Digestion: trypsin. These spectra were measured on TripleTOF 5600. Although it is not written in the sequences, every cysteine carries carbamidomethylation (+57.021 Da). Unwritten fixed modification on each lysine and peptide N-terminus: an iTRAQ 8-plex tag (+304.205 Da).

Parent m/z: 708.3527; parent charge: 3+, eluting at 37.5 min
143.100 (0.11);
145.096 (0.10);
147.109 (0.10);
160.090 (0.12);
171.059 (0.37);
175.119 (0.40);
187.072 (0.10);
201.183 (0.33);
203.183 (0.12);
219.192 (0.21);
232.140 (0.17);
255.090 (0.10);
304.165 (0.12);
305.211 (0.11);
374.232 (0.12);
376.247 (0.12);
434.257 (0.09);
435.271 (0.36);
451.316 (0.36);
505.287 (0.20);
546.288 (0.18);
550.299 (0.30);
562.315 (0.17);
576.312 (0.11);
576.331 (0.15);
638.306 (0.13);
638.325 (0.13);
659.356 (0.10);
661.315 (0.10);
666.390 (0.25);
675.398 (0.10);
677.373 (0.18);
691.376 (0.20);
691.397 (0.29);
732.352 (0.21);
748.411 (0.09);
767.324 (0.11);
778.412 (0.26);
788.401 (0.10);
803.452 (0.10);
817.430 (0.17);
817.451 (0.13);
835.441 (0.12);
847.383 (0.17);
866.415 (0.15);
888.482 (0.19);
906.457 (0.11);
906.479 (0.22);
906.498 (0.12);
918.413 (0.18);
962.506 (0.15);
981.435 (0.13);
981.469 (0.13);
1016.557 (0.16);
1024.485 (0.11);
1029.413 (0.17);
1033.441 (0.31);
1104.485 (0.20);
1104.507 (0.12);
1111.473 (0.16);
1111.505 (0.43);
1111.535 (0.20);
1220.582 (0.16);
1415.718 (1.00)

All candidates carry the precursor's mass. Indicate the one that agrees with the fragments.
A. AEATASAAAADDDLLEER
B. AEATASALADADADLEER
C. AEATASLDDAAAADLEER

Answer B: AEATASALADADADLEER. Matches among the b and y ions: 10 for A, 16 for B and 11 for C.

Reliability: secure, 99%
Annotated peaks: y1 = 175.119, y2 = 304.165, y4 = 546.288, y5 = 661.315, y6 = 732.352, y7 = 847.383, y8 = 918.413, y9 = 1033.441, y10 = 1104.485, b1 = 376.247, b2 = 505.287, b3 = 576.331, b4 = 677.373, b5 = 748.411, b6 = 835.441, b7 = 906.479, b4-H2O = 659.356, b6-H2O = 817.430, b7-H2O = 888.482, whole tag = 305.211